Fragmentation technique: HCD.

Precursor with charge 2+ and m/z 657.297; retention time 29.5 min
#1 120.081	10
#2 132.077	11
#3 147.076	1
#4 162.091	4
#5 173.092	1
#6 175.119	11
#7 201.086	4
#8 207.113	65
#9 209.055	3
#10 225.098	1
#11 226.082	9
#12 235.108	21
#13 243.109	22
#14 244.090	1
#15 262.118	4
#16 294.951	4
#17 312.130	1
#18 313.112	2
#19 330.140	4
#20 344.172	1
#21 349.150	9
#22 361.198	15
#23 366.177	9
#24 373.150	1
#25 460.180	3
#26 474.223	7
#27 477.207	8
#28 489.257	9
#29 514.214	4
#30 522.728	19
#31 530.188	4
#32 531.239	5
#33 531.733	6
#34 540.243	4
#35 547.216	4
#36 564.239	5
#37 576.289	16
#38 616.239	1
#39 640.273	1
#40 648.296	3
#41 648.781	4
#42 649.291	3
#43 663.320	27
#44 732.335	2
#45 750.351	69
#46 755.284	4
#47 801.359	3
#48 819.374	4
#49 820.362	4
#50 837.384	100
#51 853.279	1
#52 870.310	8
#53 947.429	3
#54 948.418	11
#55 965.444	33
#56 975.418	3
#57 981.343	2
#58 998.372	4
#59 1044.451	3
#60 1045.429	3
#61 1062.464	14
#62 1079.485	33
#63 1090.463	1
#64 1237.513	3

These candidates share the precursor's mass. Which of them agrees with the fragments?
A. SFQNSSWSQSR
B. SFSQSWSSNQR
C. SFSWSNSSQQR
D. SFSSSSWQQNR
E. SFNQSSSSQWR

Which one? E, SFNQSSSSQWR. b and y ions that find a matching peak: 9 for A, 4 for B, 4 for C, 5 for D and 14 for E.

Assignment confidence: 99%
Fragment annotation: 175.119: y1, 361.198: y2, 489.257: y3, 576.289: y4, 663.320: y5, 750.351: y6, 837.384: y7, 965.444: y8, 1079.485: y9, 540.243: y9(2+), 235.108: b2, 349.150: b3, 477.207: b4, 564.239: b5, 344.172: y2-NH3, 732.335: y6-H2O, 819.374: y7-H2O, 820.362: y7-NH3, 947.429: y8-H2O, 948.418: y8-NH3, 474.223: y8-H2O(2+), 1062.464: y9-NH3, 531.239: y9-H2O(2+), 531.733: y9-NH3(2+), 460.180: b4-NH3, 547.216: b5-NH3, 207.113: a2, 648.296: p-H2O(2+), 648.781: p-NH3(2+), 243.109: int NQ, 262.118: int FN, 312.130: int NQS-H2O, 330.140: int NQS, 120.081: imm F